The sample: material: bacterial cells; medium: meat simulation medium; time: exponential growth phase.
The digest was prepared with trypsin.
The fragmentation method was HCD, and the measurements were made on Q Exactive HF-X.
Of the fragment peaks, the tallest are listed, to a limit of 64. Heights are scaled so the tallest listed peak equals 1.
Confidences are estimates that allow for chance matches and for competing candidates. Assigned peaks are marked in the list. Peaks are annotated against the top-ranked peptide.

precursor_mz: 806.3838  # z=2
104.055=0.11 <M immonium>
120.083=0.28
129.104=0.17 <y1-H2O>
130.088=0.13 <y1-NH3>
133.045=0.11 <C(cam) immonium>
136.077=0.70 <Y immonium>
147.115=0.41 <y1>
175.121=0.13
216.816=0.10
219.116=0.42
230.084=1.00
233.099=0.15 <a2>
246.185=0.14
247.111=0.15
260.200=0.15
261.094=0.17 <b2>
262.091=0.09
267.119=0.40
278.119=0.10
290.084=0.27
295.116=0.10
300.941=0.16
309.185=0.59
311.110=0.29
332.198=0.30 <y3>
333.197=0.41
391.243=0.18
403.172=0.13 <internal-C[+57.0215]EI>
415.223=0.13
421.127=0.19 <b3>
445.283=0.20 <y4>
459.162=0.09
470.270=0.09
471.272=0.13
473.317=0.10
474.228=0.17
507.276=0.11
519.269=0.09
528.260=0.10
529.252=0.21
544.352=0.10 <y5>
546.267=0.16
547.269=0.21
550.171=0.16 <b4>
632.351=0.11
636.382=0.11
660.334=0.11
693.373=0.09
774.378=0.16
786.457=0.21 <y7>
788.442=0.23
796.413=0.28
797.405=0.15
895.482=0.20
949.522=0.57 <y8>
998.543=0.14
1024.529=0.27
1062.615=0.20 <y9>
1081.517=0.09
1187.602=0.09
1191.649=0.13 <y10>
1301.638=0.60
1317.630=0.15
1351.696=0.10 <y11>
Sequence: MEC[+57.0215]EIYNQVLGQK - strong, 90%
Modified residues: carbamidomethylation on C3
Formula: C68H110N18O23S2
Share of listed intensity explained: 31%
Bond coverage: 9 of 12
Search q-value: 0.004
Source protein: Phage tail family protein (RAK27_06030, A0AAW9K114)
Residues: 1-13
Protein's organism: Carnobacterium maltaromaticum
Residues the ladder does not order: M1-E2, N7-Q8, G11-Q12
Probable second peptide in the scan: YM[+15.9949]GGYEVC[+57.0215]YNLVK/2 at m/z 806.37, with 246.185 is y2 | 311.110 is b2 | 473.317 is y4 | 636.382 is y5 | 796.413 is y6 | 895.482 is y7 | 1024.529 is y8 | 1301.638 is y11